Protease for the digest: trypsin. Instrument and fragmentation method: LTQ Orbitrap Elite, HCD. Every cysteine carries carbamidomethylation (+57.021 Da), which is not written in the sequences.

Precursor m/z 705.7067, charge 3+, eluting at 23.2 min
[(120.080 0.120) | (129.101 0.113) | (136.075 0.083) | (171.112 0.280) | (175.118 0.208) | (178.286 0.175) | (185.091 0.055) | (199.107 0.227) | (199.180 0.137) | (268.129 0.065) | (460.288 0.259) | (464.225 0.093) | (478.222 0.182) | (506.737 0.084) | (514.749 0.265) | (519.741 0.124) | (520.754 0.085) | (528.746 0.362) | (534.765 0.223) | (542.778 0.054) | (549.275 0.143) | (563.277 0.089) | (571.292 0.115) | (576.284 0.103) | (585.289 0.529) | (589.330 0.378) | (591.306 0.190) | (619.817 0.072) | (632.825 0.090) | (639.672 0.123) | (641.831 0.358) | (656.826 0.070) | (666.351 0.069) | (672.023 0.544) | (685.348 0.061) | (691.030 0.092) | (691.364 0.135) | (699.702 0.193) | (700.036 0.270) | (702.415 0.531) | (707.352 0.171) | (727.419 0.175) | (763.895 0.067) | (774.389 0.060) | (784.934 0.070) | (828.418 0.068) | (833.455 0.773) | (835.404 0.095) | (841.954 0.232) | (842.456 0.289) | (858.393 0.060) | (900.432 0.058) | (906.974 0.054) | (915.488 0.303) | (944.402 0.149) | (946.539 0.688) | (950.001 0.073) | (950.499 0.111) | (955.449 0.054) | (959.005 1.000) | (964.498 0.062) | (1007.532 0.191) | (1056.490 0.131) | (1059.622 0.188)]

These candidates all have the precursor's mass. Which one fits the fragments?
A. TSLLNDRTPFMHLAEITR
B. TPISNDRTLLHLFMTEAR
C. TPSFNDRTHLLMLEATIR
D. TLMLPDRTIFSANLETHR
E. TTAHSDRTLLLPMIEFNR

C fits best.

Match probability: 0.99
Peak assignments: 175.118 y1, 460.288 y4, 589.330 y5, 702.415 y6, 833.455 y7, 946.539 y8, 1059.622 y9, 727.419 y12++, 784.934 y13++, 841.954 y14++, 915.488 y15++, 959.005 y16++, 639.672 y16+++, 1007.532 y17++, 672.023 y17+++, 199.107 b2, 1056.490 b9, 528.746 b9++, 585.289 b10++, 641.831 b11++, 707.352 b12++, 763.895 b13++, 828.418 b14++, 906.974 y15-NH3++, 950.001 y16-H2O++, 950.499 y16-NH3++, 268.129 b3-H2O, 519.741 b9-H2O++, 576.284 b10-H2O++, 632.825 b11-H2O++, 171.112 a2, 699.702 p-H2O+++, 700.036 p-NH3+++, 185.091 internal PS, 120.080 F immonium, 842.456 y14++ isotope